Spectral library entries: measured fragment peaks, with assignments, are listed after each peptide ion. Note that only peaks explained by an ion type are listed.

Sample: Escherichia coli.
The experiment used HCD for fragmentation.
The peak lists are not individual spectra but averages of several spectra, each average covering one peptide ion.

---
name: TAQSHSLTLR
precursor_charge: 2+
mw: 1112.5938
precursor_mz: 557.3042
Mz: [110.0703, 145.0956, 173.0909, 175.1165, 200.1011, 301.1452, 354.1776, 363.7135, 389.2467, 407.2289, 462.2528, 462.7449, 471.2580, 502.3282, 506.7758, 548.2888, 589.3614, 726.4168, 813.4495, 924.4790, 941.4998, 942.5157]
rel: [32, 48, 31, 51, 24, 18, 18, 43, 29, 25, 71, 73, 36, 29, 68, 53, 100, 91, 91, 18, 74, 22]
label: ["Imm-H", "a2", "b2", "y1", "int AQ", "b3", "b7-18^2", "y6^2", "y3", "y7^2", "y8-18^2", "y8-17^2", "y8^2", "y4", "y9^2", "p-18^2", "y5", "y6", "y7", "y8-17", "y8", "y8 iso1"]
Reliability: 99%